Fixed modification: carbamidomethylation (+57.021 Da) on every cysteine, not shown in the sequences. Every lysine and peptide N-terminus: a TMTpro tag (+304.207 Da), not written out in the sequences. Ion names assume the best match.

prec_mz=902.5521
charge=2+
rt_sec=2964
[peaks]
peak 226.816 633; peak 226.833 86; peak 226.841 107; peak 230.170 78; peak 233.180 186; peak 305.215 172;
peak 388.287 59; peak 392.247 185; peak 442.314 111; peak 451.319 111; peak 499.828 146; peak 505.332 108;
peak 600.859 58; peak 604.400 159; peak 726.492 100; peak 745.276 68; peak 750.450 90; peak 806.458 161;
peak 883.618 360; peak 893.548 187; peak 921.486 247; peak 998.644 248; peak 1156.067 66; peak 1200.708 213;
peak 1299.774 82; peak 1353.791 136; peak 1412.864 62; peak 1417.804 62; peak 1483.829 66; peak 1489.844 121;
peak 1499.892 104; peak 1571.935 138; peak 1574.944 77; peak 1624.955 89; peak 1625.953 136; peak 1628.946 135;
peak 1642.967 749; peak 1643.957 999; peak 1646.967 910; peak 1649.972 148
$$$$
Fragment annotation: intact tag = 305.215; b1 = 392.247; y1 = 451.319; b2 = 505.332; y5²⁺ = 600.859; b3 = 604.400; b5 = 806.458; y2 = 883.618; precursor-H2O²⁺ = 893.548; b6 = 921.486; y3 = 998.644; y5 = 1200.708; y6 = 1299.774; b7 = 1353.791; y7 = 1412.864
Possible identities:
#1 SLVSDDKK	almost certain, 99%
Formula: C61[13C]21H141N13[15N]6O24
Precursor error: -1.5 ppm
Neutral mass: 1803.090 Da
Order not fixed by the main ion series: S4-D5

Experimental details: The peptides result from digestion with trypsin. The instrument was Orbitrap Fusion Lumos.